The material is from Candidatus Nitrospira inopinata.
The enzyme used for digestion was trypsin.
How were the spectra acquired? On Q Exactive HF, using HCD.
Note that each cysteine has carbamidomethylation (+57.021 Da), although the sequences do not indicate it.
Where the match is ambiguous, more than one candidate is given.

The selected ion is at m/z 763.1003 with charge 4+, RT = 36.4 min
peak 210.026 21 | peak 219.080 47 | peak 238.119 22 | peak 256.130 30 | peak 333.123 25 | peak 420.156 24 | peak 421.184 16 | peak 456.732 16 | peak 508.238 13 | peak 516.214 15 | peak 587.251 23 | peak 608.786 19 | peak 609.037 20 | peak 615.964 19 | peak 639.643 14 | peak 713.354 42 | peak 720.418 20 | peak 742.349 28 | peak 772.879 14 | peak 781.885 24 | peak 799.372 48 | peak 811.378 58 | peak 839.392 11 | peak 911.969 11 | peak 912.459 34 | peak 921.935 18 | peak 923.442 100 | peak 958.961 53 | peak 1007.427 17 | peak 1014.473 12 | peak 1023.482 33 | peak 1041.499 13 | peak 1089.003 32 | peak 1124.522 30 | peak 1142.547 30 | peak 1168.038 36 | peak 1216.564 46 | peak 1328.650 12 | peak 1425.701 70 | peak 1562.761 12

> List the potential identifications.
SMNSPTPSAMEAPADHPSVTELGPHMMAR
Confidence in the match: almost certain, 99%

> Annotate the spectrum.
b2 219.080 | internal PSA-H2O 238.119 | internal PSA 256.130 | b3 333.123 | b4 420.156 | internal PADH 421.184 | y8^2 456.732 | y4 508.238 | internal PSAME 516.214 | internal PSAMEA 587.251 | y17^3 615.964 | y18^3 639.643 | y13^2 713.354 | y6 742.349 | y14-H2O^2 772.879 | y14^2 781.885 | y7 799.372 | y23^3 811.378 | y15^2 839.392 | y8 912.459 | y17^2 923.442 | y18^2 958.961 | y19-H2O^2 1014.473 | y19^2 1023.482 | y9 1041.499 | y20^2 1089.003 | y21^2 1124.522 | y10 1142.547 | y22^2 1168.038 | y23^2 1216.564 | y12 1328.650 | y13 1425.701 | y14 1562.761

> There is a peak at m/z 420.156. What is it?
Peak m/z 420.156 -> b4: the first 4 residues (SMNS), charge 1+.

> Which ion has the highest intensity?
m/z 923.442 corresponds to y17^2, i.e. the last 17 residues (PADHPSVTELGPHMMAR), charge 2+.

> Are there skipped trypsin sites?
Zero missed sites.